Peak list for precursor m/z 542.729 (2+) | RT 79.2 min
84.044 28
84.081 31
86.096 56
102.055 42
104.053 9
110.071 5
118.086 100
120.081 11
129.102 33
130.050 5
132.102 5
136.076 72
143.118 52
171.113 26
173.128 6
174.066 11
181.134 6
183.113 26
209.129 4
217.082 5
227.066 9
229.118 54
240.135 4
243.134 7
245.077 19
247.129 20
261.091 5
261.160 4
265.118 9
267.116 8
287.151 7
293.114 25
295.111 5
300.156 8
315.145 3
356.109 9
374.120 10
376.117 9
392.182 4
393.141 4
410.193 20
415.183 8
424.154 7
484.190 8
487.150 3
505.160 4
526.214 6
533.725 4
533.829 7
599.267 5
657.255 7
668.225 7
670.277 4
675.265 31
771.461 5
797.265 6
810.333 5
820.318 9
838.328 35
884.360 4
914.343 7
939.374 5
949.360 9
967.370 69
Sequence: GLEDEMYEV
Conf.: near certain, 99%
Modifications: none; Chemical formula: C46H69N9O19S; Monoisotopic mass: 1083.4430 Da; Explained intensity: 80%; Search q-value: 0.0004; Source protein: Integrator complex subunit 4 (INTS4, Q96HW7)
Fragment matches:
118.09: y_1
136.08: immonium Y
967.37: b_8
86.10: immonium L/I
229.12: y_2-H2O
143.12: a_2
102.06: immonium E
838.33: b_7
675.27: b_6
84.04: immonium E-H2O
171.11: b_2
293.11: int YE
247.13: y_2
410.19: y_3
245.08: int ED
374.12: int EDE
949.36: b_8-H2O
356.11: int EDE-H2O
104.05: immonium M
820.32: b_7-H2O
227.07: int ED-H2O
265.12: int YE-CO
376.12: int DEM
415.18: b_4
300.16: b_3
267.12: int MY-CO
657.26: b_6-H2O
914.34: y_7
243.13: int LE
424.15: int EMY
526.21: b_5-H2O
261.09: int EM
295.11: int MY
810.33: a_7
939.37: a_8
217.08: int ED-CO
505.16: int EDEM
533.73: prec-H2O 2+
392.18: y_3-H2O
670.28: y_5

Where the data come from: The origin of the sample is Homo sapiens. The sample: run type: fraction series; strain: SK-N-MC expressing HLA-A*02:01; material: cells; health: Ewing sarcoma; treatment: interferon gamma; dose: 100 IU/mL; time: 24 h; extract: HLA class I peptides (bb7.2 immunoprecipitation); fraction: 10. The peptides were measured without protease digestion. Fragmentation: HCD; instrument: Orbitrap Fusion.